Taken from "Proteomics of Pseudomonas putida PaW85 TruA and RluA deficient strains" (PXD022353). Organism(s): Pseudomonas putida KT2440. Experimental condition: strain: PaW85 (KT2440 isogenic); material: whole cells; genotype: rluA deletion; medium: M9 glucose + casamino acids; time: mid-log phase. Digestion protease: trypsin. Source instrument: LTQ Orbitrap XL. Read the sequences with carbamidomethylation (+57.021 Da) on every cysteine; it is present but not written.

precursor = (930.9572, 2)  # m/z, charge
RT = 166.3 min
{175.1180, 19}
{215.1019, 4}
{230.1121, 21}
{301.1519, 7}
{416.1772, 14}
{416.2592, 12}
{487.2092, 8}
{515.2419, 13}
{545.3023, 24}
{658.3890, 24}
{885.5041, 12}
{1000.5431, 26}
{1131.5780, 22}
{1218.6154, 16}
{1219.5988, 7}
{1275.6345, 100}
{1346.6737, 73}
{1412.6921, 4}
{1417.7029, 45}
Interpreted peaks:
  175.1180 y1 +R
  416.2592 y3 +QI
  545.3023 y4 +E
  658.3890 y5 +I
  885.5041 y7 +QV
  1000.5431 y8 +D
  1131.5780 y9 +M
  1218.6154 y10 +S
  1275.6345 y11 +G
  1346.6737 y12 +A
  1417.7029 y13 +A
  215.1019 b2 +VD
  515.2419 b5 +TQA
  230.1121 internal TQ
  301.1519 internal TQA
  416.1772 internal DTQA
Top hit: VDTQAAGSMDQVIEQIR
Estimated probability: 0.99
Mods: none
Formula: C76H129N23O29S
Theoretical neutral mass: 1859.9047 Da
Bonds covered: 12 of 16
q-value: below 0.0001
Organism: Pseudomonas putida